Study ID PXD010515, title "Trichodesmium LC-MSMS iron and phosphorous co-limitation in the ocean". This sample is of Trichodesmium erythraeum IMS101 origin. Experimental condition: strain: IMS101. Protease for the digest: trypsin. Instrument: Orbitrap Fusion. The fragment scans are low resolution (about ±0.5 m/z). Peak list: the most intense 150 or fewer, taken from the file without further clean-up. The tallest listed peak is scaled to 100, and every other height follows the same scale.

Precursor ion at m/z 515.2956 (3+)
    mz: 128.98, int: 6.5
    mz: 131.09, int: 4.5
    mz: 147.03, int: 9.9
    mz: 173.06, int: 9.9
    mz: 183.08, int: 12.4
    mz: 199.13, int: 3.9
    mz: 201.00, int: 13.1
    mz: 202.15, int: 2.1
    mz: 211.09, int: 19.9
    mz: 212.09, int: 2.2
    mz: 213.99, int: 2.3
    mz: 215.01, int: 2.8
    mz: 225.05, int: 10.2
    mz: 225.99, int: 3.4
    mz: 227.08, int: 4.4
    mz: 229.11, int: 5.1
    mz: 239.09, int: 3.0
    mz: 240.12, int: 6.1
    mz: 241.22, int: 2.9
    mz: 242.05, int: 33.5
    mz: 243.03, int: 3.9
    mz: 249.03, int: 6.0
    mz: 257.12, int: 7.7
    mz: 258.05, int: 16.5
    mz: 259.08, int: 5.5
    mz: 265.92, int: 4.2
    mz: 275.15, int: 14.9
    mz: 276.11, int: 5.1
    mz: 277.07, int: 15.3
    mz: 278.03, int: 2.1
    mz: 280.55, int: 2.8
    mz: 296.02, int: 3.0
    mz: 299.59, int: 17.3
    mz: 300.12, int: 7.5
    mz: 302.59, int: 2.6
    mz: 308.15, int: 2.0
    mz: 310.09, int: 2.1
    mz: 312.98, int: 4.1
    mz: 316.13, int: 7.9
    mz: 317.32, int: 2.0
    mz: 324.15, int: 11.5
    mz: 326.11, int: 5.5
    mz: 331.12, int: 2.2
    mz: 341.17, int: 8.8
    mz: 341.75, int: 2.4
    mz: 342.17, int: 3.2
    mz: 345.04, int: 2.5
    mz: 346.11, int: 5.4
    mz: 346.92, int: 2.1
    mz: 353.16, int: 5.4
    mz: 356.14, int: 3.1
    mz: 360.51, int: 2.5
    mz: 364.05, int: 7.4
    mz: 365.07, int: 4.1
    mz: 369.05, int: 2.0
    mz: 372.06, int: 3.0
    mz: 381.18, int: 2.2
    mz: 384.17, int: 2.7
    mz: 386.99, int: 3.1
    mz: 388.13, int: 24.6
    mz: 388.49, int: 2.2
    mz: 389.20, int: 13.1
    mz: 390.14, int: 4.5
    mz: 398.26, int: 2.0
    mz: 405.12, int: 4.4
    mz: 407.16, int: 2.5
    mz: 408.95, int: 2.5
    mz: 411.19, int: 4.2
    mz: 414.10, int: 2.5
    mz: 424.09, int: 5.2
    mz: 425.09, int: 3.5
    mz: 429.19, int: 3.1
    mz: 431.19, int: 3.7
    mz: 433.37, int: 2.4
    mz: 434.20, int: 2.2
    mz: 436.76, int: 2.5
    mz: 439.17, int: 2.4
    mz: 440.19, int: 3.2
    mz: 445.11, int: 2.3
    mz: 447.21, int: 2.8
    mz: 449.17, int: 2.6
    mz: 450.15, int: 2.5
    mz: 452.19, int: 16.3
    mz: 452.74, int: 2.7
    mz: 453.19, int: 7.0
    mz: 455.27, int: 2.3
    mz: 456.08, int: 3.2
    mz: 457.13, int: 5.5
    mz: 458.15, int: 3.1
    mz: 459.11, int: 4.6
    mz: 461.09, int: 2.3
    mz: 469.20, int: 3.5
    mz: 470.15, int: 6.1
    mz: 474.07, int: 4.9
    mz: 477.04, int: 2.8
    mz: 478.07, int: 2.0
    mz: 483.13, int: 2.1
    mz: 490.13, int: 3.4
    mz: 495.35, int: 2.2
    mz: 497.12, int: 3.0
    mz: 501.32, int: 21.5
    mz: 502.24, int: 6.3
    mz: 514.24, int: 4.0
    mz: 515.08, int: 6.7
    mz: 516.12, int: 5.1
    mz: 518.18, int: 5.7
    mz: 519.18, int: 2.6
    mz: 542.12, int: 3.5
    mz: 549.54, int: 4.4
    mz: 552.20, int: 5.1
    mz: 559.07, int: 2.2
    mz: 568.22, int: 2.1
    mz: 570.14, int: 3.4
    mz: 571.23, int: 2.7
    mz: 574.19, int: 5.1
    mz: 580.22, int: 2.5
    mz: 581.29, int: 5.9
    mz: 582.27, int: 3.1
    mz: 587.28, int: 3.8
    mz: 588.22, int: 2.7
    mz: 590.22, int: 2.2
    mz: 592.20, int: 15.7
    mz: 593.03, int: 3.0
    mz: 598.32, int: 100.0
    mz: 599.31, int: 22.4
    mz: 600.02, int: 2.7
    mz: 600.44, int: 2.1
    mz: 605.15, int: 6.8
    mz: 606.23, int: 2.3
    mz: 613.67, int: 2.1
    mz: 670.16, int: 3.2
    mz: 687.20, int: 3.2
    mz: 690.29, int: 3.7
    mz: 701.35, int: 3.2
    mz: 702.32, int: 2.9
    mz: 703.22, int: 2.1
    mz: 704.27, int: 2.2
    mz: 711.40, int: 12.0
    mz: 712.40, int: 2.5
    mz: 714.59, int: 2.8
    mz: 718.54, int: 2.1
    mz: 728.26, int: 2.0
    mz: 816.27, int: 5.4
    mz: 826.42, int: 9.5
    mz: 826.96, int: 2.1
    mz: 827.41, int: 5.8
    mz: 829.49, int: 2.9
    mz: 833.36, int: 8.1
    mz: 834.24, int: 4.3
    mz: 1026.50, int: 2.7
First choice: LQFESLDLPLLQK [0.99]
PTMs: none
Calculated mass: 1542.8657 Da
Precursor error: -0.5 ppm
Share of listed intensity explained: 36%
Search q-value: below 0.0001
Source protein: ATP synthase gamma chain (atpG, Q112Z7)
Location: 60-72
Organism: Trichodesmium erythraeum
Precursor neutral mass: 1542.865 Da
Peak identities:
  147.03 y(1)
  225.05 b(2)-NH3
  242.05 b(2)
  258.05 y(2)-NH3
  275.15 y(2)
  299.59 y(5)++
  388.13 y(3)
  501.32 y(4)
  502.24 y(4) iso1
  518.18 b(4)
  519.18 b(4) iso1
  598.32 y(5)
  599.31 y(5) iso1
  711.40 y(6)
  712.40 y(6) iso1
  826.42 y(7)
  833.36 b(7)
  834.24 b(7) iso1